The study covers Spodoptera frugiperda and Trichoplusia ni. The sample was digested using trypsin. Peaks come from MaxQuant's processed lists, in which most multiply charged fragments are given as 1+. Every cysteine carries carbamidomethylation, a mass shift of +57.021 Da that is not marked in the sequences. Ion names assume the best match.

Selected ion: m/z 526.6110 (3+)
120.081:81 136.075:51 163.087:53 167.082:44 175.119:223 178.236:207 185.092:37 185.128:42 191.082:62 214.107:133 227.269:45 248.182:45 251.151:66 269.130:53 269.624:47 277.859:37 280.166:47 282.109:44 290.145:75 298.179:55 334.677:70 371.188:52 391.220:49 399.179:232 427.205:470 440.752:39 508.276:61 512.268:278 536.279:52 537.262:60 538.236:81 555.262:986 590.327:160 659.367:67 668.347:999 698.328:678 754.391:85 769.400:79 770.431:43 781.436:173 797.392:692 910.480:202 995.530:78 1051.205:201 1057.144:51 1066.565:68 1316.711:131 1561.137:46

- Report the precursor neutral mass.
  From (m/z − 1.00728) × 3 we get 1576.811 Da.

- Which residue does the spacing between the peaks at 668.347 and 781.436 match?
  Here the gap is 113.089, a match for leucine or isoleucine (L/I) with its residue mass of 113.084.

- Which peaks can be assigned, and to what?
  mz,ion
175.119,y1
290.145,y2
427.205,y3
214.107,y3^2
555.262,y4
668.347,y5
334.677,y5^2
781.436,y6
391.220,y6^2
440.752,y7^2
995.530,y8
1066.565,y9
590.327,y10^2
1316.711,y11
191.082,b1
399.179,b3
512.268,b4
698.328,b6
797.392,b7
910.480,b8
538.236,y4-NH3
269.130,y4-H2O^2
269.624,y4-NH3^2
163.087,a1
371.188,a3
769.400,a7
185.128,IA internal
251.151,HI internal
120.081,imm. F

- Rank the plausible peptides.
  {"[Carbamyl]-FAHIADVLLQHDR": "good, 90%"}

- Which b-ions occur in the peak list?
  b1, b3, b4, b6, b7 and b8.